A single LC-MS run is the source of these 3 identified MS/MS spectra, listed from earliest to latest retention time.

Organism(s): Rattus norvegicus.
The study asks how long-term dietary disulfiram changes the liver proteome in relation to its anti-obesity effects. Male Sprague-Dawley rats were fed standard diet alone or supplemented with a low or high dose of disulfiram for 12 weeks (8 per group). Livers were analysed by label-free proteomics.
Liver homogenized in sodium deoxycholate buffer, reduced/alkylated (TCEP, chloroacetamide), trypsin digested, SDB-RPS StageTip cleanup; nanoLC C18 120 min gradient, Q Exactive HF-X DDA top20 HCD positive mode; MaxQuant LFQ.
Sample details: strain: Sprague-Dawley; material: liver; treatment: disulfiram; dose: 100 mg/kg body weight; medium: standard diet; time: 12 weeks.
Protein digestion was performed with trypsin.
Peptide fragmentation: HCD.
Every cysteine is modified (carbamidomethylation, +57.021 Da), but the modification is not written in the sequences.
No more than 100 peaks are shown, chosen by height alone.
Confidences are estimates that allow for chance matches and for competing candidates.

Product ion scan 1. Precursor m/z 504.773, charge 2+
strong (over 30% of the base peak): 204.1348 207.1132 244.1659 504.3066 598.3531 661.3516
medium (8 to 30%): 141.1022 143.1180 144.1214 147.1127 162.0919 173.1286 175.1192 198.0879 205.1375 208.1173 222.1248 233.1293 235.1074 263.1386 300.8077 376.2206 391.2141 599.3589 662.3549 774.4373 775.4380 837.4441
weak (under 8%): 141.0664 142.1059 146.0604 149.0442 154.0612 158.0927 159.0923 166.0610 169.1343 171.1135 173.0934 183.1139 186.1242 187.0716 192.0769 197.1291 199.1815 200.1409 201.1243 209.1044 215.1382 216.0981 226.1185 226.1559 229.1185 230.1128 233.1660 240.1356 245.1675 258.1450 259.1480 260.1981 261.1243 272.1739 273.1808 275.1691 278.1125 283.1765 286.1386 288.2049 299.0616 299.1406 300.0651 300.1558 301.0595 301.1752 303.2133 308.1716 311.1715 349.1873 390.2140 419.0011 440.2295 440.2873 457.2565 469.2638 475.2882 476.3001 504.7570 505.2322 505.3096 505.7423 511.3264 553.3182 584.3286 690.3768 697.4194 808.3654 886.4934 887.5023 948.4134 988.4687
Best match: SFIGEVTQK 0.99
Share of listed intensity explained: 30%
Fragment annotation:
  147.1127 y1
  275.1691 y2
  376.2206 y3
  475.2882 y4
  661.3516 y6
  774.4373 y7
  235.1074 b2
  258.1450 y2-NH3
  207.1132 a2
  286.1386 internal GEV
  300.1558 internal IGE
  208.1173 a2 isotope
  662.3549 y6 isotope
  775.4380 y7 isotope

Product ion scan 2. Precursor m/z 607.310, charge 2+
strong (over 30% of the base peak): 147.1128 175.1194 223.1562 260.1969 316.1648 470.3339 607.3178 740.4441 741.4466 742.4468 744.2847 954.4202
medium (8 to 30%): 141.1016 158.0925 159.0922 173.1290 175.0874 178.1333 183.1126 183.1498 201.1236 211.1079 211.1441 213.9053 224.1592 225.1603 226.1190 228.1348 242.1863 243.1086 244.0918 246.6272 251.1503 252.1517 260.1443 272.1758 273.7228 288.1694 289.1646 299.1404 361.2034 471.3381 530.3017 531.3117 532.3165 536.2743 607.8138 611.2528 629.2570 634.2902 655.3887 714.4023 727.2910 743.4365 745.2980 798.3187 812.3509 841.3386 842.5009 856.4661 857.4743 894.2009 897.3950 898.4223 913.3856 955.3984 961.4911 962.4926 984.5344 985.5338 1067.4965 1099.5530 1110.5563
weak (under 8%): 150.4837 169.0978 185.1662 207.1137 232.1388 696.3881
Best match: (pyro)-QEMKEDPIIK 0.99
Share of listed intensity explained: 32%
Fragment annotation:
  147.1128 y1
  260.1969 y2
  470.3339 y4
  714.4023 y6
  842.5009 y7
  629.2570 b5
  744.2847 b6
  841.3386 b7
  954.4202 b8
  1067.4965 b9
  242.1863 y2-H2O
  696.3881 y6-H2O
  611.2528 b5-H2O
  471.3381 y4 isotope

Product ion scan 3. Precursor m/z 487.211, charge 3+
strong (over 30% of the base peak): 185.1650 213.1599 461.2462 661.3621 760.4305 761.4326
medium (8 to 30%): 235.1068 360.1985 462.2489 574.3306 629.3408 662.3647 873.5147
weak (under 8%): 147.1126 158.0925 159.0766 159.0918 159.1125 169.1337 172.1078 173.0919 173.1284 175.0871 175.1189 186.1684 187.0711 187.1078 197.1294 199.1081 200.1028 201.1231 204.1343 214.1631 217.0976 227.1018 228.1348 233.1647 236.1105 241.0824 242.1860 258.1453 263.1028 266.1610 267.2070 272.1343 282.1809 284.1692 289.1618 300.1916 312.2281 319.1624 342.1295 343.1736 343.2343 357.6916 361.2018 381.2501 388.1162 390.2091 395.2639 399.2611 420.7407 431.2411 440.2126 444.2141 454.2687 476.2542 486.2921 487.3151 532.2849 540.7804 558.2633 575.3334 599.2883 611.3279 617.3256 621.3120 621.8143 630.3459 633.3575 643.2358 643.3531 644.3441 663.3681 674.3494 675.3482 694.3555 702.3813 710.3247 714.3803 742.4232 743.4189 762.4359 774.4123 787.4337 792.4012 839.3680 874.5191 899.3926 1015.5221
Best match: DFEEM(ox)YPTFHK 0.90
Share of listed intensity explained: 6%
Fragment annotation:
  147.1126 y1
  284.1692 y2
  431.2411 y3
  532.2849 y4
  629.3408 y5
  792.4012 y6
  263.1028 b2
  266.1610 y2-H2O
  611.3279 y5-H2O
  235.1068 a2
  236.1105 a2 isotope
  630.3459 y5 isotope